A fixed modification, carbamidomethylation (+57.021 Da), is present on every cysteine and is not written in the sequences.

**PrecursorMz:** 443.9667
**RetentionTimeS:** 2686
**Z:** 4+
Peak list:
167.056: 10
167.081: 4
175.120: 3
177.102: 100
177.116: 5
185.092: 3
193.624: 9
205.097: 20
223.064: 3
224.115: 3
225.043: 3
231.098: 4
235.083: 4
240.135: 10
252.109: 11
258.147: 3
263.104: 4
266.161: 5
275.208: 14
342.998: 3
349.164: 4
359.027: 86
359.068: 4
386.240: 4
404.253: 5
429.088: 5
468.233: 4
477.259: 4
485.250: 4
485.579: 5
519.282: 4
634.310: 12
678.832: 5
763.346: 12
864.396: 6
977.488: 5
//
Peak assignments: a2 177.102, y3-H2O^2+ 193.624, b2 205.097, int. NH-CO 224.115, int. TE 231.098, int. EK-H2O 240.135, int. NH 252.109, int. EK 258.147, int. FD 263.104, int. HK 266.161, y2 275.208, int. PNH 349.164, y3-H2O 386.240, y3 404.253, int. PNHK 477.259, y12^3+ 485.250, y4 519.282, y5 634.310, y11^2+ 678.832, y6 763.346, y7 864.396, y8 977.488
First choice: GFDPNHKITEDDEKK
Match confidence: 0.99
Molecular formula: C76H117N21O28
Monoisotopic mass: 1771.8377 Da
Bonds covered: 10 of 14
Residues whose order the peaks leave open: G1-F2, N5-K7

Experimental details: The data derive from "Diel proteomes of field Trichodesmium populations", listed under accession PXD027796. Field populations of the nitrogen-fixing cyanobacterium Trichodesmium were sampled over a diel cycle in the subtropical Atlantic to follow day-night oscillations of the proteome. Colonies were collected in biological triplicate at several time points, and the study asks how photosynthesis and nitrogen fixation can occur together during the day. The sample: organism: Trichodesmium; material: colonies of mixed morphology; setting: open ocean surface, subtropical Atlantic; extract: SDS protein extract, tryptic digest. Proteins were proteolysed with trypsin. MS used: Q Exactive HF.